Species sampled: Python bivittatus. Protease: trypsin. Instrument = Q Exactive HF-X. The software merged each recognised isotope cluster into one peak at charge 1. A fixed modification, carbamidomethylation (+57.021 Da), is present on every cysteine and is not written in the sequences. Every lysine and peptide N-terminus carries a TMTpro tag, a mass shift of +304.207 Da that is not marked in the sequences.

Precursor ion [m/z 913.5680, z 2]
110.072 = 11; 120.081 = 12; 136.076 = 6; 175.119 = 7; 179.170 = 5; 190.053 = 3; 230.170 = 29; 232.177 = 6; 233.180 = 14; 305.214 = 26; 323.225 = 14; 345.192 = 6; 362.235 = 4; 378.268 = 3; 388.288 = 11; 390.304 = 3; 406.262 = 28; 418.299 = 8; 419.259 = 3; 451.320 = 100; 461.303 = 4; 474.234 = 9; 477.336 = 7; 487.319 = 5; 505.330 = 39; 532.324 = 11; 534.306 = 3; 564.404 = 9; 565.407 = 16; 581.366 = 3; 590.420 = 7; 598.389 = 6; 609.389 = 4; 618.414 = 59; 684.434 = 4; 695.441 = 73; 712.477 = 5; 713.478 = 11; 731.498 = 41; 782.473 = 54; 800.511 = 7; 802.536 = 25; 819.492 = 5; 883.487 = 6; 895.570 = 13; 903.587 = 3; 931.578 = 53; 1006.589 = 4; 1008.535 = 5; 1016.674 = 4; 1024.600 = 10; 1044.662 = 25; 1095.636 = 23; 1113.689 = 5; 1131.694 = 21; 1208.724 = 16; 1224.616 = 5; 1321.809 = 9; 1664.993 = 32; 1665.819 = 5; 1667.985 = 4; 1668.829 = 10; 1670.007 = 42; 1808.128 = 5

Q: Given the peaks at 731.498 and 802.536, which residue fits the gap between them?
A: Subtraction gives 71.038, which matches the residue mass of alanine (A) (71.037).

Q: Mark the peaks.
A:
| m/z | ion |
|---|---|
| 451.32 | y1 +K |
| 598.39 | y2 +F |
| 695.44 | y3 +P |
| 782.47 | y4 +S |
| 1024.60 | y6 +EI |
| 1095.64 | y7 +A |
| 1208.72 | y8 +I |
| 1321.81 | y9 +I |
| 406.26 | b1 +T |
| 505.33 | b2 +V |
| 618.41 | b3 +I |
| 731.50 | b4 +I |
| 802.54 | b5 +A |
| 931.58 | b6 +E |
| 1044.66 | b7 +I |
| 1131.69 | b8 +S |
| 581.37 | y2-NH3 |
| 1006.59 | y6-H2O |
| 487.32 | b2-H2O |
| 1113.69 | b8-H2O |
| 378.27 | a1 |
| 477.34 | a2 |
| 590.42 | a3 |
| 903.59 | a6 |
| 1016.67 | a7 |
| 120.08 | F immonium |
| 305.21 | intact tag |

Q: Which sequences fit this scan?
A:
#1 TVIIAEISPFK (confidence 0.99)

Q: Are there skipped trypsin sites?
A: Zero missed sites.